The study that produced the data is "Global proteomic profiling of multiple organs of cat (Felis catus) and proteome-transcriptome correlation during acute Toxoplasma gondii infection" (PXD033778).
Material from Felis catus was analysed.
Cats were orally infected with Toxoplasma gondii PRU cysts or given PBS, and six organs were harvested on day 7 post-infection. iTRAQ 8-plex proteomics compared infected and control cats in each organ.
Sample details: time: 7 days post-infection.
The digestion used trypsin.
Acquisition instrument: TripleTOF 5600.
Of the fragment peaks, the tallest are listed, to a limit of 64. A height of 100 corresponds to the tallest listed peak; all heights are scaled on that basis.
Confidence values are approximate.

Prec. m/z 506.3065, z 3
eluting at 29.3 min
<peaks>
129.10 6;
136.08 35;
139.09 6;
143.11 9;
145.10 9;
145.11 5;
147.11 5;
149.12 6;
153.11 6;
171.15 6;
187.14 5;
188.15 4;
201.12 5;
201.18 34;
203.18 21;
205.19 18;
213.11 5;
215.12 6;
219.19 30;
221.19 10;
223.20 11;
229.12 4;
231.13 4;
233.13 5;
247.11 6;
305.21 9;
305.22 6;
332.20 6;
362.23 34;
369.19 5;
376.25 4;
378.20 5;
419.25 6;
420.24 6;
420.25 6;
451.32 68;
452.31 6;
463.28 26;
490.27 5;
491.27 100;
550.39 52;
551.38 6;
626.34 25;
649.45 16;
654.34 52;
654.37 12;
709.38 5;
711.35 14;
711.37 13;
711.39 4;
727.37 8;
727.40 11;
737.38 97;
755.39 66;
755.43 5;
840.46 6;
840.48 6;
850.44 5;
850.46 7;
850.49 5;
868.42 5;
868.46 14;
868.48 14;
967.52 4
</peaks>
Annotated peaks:
136.08  imm. Y
362.23  b1
451.32  y1
463.28  a2
491.27  b2
550.39  y2
626.34  a3
649.45  y3
654.34  b3
727.40  a4
737.38  b4-H2O
755.39  b4
850.46  b5-H2O
868.48  b5
Call: (itraq8)-GEYTLVVK(itraq8)
Estimated confidence: 99%
Alternatives: nothing close
Modifications: an iTRAQ 8-plex tag on the N-terminus and an iTRAQ 8-plex tag on K8
Calculated mass: 1515.9122 Da
Explained intensity: 60%
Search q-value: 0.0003
Protein match: Calponin-homology (CH) domain-containing protein (FLNA, A0ABI7VSR4)
Residues: 2624-2631
Protein's organism: Felis catus
Measured neutral mass: 1515.898 Da